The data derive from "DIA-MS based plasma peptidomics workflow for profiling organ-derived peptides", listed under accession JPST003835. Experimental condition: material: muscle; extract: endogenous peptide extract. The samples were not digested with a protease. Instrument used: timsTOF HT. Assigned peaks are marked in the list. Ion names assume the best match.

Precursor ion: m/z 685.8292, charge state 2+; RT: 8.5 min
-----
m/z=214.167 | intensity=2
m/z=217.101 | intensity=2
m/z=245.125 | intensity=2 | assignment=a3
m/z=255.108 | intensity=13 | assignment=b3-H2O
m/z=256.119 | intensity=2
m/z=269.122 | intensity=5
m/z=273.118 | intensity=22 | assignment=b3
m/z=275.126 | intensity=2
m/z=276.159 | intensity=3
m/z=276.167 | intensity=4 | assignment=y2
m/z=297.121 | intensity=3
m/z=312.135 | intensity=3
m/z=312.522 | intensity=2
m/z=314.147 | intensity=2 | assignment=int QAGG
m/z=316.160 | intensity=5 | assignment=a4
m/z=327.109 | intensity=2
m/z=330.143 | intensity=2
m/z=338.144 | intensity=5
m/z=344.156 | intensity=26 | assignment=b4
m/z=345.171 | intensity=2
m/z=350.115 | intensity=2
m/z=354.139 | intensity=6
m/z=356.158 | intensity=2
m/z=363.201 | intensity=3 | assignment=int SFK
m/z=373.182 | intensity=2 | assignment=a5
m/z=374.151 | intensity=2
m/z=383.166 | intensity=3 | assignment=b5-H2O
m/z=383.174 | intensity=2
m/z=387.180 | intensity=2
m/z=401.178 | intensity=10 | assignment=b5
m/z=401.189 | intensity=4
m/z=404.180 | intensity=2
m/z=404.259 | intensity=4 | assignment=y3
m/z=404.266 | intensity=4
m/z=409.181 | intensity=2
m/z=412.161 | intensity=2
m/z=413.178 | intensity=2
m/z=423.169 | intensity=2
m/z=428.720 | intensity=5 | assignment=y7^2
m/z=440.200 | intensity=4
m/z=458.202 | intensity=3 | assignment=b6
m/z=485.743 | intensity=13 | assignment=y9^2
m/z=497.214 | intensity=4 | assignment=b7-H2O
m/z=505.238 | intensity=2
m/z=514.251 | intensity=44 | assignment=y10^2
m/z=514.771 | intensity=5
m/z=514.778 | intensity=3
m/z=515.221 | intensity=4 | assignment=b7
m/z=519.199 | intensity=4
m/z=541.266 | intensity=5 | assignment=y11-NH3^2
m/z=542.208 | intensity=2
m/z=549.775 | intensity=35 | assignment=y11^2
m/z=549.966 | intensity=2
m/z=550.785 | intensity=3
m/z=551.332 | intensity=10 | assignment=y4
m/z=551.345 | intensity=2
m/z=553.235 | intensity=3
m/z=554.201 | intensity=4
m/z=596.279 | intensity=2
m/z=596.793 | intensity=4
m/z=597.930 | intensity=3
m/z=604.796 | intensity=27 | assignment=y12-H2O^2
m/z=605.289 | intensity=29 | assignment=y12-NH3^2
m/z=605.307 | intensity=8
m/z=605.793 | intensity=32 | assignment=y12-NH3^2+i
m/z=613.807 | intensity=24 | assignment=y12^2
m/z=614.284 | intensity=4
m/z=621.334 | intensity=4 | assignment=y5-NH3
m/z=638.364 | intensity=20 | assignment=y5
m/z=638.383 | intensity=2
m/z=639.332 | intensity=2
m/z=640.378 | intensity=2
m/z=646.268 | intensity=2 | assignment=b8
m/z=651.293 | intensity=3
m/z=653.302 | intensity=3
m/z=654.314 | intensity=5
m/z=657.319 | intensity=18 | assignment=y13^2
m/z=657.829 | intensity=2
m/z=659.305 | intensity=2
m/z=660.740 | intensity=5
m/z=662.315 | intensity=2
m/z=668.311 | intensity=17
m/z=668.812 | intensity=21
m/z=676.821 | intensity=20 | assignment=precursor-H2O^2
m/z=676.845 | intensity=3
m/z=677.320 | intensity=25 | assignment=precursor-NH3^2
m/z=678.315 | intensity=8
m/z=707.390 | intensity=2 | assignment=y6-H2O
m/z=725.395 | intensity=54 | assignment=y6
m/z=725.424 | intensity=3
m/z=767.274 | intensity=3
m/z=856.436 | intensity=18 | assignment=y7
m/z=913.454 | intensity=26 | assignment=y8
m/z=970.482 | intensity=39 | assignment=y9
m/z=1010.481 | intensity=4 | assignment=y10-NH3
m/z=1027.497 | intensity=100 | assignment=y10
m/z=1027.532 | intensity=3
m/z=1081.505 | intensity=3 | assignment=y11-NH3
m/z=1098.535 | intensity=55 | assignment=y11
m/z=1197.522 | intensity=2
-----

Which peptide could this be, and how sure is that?
GSQAGGGMSSFKTR [99%]